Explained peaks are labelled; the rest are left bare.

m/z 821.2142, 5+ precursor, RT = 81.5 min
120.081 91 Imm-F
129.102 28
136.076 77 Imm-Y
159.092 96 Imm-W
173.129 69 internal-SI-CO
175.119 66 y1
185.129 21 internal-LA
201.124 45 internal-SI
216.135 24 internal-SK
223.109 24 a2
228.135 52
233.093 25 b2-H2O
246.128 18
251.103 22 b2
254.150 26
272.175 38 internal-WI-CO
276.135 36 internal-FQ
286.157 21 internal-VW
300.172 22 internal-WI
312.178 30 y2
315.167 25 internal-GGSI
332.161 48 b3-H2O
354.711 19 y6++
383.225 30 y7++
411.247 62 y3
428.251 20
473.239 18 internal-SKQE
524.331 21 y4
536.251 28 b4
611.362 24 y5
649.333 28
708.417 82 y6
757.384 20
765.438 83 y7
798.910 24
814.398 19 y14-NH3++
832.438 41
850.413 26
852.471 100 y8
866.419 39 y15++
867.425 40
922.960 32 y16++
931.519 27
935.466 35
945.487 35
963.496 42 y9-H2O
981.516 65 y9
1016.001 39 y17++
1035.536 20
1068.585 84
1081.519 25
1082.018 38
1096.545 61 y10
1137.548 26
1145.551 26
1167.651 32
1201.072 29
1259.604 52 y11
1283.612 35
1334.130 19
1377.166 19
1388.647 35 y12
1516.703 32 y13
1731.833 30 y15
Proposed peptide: YSVWVGGSILASLSTFQQM(+15.99)WISKQEYDESGPSIVHR - 65% or YSVW(+15.99)VGGSILASLSTFQQMWISKQEYDESGPSIVHR - 20%
The fragments leave the site open.
Precursor neutral mass: 4101.035 Da

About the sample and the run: The sample comes from Homo sapiens. Digestion was done with trypsin. Tandem mass spectra were obtained on Q Exactive Plus by means of HCD fragmentation.